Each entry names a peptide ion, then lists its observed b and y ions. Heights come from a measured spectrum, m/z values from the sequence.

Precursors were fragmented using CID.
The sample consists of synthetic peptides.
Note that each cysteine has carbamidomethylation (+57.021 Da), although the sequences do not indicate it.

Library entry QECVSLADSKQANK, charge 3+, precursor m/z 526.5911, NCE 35
338.193 | 100.0 = y(6)^2
431.225 | 83.1 = y(8)^2
580.817 | 75.4 = y(11)^2
660.832 | 68.8 = y(12)^2
531.283 | 66.0 = y(10)^2
487.767 | 63.4 = y(9)^2
716.330 | 29.4 = b(13)^2
395.706 | 29.1 = y(7)^2
790.405 | 27.3 = y(7)
861.442 | 24.9 = y(8)
460.251 | 22.6 = y(4)
675.378 | 20.5 = y(6)
588.346 | 12.3 = y(5)
725.354 | 10.6 = y(13)^2
332.193 | 8.2 = y(3)
261.156 | 6.5 = y(2)
258.108 | 5.7 = b(2)
717.324 | 5.1 = b(6)
659.309 | 4.8 = b(12)^2
517.208 | 4.5 = b(4)
294.677 | 3.7 = y(5)^2
903.388 | 3.7 = b(8)
418.139 | 3.1 = b(3)
559.761 | 1.6 = b(10)^2
974.527 | 1.6 = y(9)
788.361 | 1.1 = b(7)
604.240 | 0.9 = b(5)
1061.559 | 0.8 = y(10)
990.420 | 0.4 = b(9)
147.113 | 0.4 = y(1)
166.600 | 0.2 = y(3)^2
1118.515 | 0.2 = b(10)

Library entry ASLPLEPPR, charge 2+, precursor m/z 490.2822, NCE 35
354.706 | 100.0 = y(6)^2
708.393 | 41.5 = b(7)
708.404 | 41.5 = y(6)
411.248 | 24.4 = y(7)^2
369.213 | 18.9 = b(4)
369.224 | 18.9 = y(3)
611.340 | 13.0 = b(6)
611.351 | 13.0 = y(5)
498.267 | 4.1 = y(4)
272.160 | 3.0 = b(3)
272.172 | 3.0 = y(2)
482.297 | 1.9 = b(5)
821.488 | 0.8 = y(7)
454.764 | 0.6 = y(8)^2
175.119 | 0.3 = y(1)
159.076 | 0.2 = b(2)
805.445 | 0.1 = b(8)
908.520 | 0.1 = y(8)
306.179 | 0.1 = y(5)^2

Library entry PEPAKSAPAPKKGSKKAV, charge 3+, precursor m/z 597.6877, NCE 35
782.980 | 100.0 = y(16)^2
634.888 | 9.1 = y(13)^2
227.103 | 7.6 = b(2)
737.922 | 5.0 = b(15)^2
698.935 | 3.5 = y(14)^2
471.808 | 3.4 = y(9)^2
734.454 | 3.2 = y(15)^2
801.970 | 3.0 = b(16)^2
717.462 | 2.8 = y(7)
589.367 | 2.7 = y(6)
555.853 | 2.6 = y(11)^2
849.446 | 2.2 = b(9)
591.372 | 1.8 = y(12)^2
1110.699 | 1.6 = y(11)
317.218 | 1.5 = y(3)
847.502 | 1.5 = y(17)^2
942.609 | 1.3 = y(9)
425.227 | 1.1 = b(9)^2
681.357 | 1.0 = b(7)
395.193 | 0.8 = b(4)
537.801 | 0.6 = b(11)^2
845.557 | 0.6 = y(8)
359.235 | 0.4 = y(7)^2
324.155 | 0.4 = b(3)
1268.769 | 0.3 = y(13)
1074.594 | 0.3 = b(11)
532.345 | 0.3 = y(5)
673.875 | 0.2 = b(14)^2
837.489 | 0.2 = b(17)^2
445.313 | 0.2 = y(4)
189.123 | 0.2 = y(2)
1181.736 | 0.2 = y(12)
610.320 | 0.2 = b(6)
507.327 | 0.2 = y(10)^2
630.359 | 0.2 = b(13)^2
423.282 | 0.1 = y(8)^2
1013.647 | 0.1 = y(10)
295.187 | 0.1 = y(6)^2
341.182 | 0.1 = b(7)^2
1346.743 | 0.1 = b(14)
946.499 | 0.1 = b(10)

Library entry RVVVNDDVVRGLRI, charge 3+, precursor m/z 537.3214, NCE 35
406.777 | 100.0 = y(7)^2
464.290 | 64.6 = y(8)^2
798.410 | 56.7 = b(7)
683.383 | 48.6 = b(6)
727.428 | 20.1 = y(13)^2
677.894 | 12.2 = y(12)^2
458.309 | 9.3 = y(4)
355.245 | 7.7 = b(3)
661.881 | 7.5 = b(12)^2
454.314 | 6.4 = b(4)
576.828 | 5.8 = b(10)^2
288.203 | 4.9 = y(2)
897.479 | 4.7 = b(8)
628.359 | 4.2 = y(11)^2
568.357 | 3.9 = b(5)
401.287 | 3.4 = y(3)
739.931 | 2.8 = b(13)^2
605.339 | 2.8 = b(11)^2
399.709 | 2.7 = b(7)^2
449.243 | 1.5 = b(8)^2
614.410 | 1.4 = y(5)
357.243 | 1.3 = y(6)^2
812.547 | 1.2 = y(7)
342.195 | 1.2 = b(6)^2
256.177 | 1.1 = b(2)
578.825 | 1.1 = y(10)^2
713.478 | 0.7 = y(6)
996.547 | 0.6 = b(9)
927.573 | 0.6 = y(8)
201.147 | 0.5 = y(3)^2